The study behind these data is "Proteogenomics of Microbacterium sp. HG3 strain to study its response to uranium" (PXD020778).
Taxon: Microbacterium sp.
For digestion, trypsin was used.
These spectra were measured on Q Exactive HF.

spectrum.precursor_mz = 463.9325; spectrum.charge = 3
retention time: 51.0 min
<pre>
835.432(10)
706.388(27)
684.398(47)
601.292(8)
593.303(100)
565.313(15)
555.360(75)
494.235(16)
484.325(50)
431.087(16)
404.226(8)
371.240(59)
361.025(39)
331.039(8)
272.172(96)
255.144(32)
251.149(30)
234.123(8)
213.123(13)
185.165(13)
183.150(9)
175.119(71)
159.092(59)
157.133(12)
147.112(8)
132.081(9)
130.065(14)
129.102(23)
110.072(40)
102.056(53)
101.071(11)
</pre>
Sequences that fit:
1. LHEGGVIEAIVPR 0.99
Modifications: none | Monoisotopic mass: 1388.7776 Da | Mass error: -1.4 ppm | Explained intensity: 74% | Cleavages seen: 9 of 12 | From protein: Lrp/AsnC family transcriptional regulator (NMQ05_12720, A0ACD4B3A3) | Residues: 43-55 | Stretches of unproven order: L1-H2, E3-G5
Assignments: 102.056: imm(E); 110.072: imm(H); 175.119: y1; 251.149: b2; 255.144: y2-NH3; 272.172: y2; 371.240: y3; 484.325: y4; 494.235: b5; 555.360: y5; 565.313: a6; 593.303: b6; 684.398: y6; 706.388: b7; 835.432: b8